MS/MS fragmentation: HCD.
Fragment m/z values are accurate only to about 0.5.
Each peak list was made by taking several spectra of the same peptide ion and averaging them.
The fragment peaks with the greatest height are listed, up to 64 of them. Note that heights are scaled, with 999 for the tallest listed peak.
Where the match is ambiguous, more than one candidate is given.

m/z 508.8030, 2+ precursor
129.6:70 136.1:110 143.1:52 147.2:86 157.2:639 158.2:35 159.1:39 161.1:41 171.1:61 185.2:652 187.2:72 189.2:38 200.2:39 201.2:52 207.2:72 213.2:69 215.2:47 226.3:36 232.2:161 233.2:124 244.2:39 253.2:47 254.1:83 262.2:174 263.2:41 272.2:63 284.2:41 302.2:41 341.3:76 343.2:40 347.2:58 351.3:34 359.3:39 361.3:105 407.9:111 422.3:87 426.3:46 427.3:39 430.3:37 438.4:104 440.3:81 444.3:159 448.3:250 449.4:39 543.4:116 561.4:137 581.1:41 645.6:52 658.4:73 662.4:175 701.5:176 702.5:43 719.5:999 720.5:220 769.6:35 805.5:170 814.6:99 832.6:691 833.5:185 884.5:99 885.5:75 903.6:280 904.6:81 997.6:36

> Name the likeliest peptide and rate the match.
LAIGTLSVDK
P(correct): 99%

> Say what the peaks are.
y1 147.2 | a2 157.2 | b2 185.2 | y2-18 244.2 | y2 262.2 | y3-18 343.2 | y3 361.3 | y8-18^2 407.9 | y4-18 430.3 | b5-18 438.4 | y4 448.3 | y4+i 449.4 | y5-18 543.4 | y5 561.4 | y6 662.4 | y7-18 701.5 | y7 719.5 | y7+i 720.5 | y8-18 814.6 | y8 832.6 | y8+i 833.5 | y9 903.6 | y9+i 904.6